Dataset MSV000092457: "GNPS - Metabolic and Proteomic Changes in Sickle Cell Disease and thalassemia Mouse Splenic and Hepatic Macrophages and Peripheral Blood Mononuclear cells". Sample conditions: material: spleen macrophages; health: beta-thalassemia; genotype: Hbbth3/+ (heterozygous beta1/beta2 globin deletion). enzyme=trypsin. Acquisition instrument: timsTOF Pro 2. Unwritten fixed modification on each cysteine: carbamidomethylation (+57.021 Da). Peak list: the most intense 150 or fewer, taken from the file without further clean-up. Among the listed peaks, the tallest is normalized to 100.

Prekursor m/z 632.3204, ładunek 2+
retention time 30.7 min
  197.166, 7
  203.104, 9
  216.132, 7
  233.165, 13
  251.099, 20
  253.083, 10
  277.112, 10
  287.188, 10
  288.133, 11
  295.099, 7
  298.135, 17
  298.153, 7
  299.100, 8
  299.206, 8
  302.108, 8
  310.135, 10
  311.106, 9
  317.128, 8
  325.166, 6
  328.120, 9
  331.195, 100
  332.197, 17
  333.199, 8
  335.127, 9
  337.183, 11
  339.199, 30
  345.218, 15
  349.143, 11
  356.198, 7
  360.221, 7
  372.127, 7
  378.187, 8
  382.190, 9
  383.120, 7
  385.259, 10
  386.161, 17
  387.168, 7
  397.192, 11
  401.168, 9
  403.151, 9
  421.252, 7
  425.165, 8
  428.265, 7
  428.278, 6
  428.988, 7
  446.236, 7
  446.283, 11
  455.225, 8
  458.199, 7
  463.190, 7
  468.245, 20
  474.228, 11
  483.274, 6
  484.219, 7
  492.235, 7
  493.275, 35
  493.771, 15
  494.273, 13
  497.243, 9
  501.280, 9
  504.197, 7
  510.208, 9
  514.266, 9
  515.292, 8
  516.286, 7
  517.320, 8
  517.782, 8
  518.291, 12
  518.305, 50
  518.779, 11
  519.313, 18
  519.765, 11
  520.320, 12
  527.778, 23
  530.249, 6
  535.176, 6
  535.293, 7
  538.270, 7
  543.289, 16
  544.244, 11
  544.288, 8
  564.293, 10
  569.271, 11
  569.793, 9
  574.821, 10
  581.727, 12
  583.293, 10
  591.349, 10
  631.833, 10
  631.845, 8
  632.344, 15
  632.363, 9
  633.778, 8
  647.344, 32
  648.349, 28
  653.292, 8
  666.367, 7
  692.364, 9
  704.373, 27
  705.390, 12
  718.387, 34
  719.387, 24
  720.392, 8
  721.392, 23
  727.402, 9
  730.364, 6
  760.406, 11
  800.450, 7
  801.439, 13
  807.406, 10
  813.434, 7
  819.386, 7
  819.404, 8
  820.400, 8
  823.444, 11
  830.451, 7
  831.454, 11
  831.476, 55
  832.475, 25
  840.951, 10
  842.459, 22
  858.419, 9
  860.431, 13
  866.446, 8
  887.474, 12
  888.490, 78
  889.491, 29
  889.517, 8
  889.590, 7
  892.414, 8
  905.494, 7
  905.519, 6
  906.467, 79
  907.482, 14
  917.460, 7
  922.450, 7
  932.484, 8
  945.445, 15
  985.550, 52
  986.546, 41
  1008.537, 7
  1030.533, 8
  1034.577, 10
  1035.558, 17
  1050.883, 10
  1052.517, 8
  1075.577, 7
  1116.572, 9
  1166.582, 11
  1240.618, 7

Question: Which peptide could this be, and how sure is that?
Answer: DYPGLAEPVFR [confident, 99%]

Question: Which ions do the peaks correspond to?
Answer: a_2 at 251.099, int. PGLA at 339.199, y_3 at 421.252, int. PGLAE at 468.245, y_9(2+) at 493.275, y_4-17 at 501.280, y_4 at 518.305, y_4 iso1 at 519.313, y_4 iso2 at 520.320, y_5 at 647.344, y_6 at 718.387, y_6 iso1 at 719.387, y_7 at 831.476, y_7 iso1 at 832.475, y_8 at 888.490, y_8 iso1 at 889.491, y_9 at 985.550, y_9 iso1 at 986.546
Probable co-eluting peptide: DIKWEFIPSK, charge 2, m/z 631.84; its peaks: y_3 at 331.195, b_4 at 543.289, y_5 at 591.349, y_6 at 720.392, b_6 at 819.404, y_7 at 906.467, b_7 at 932.484, b_9 at 1116.572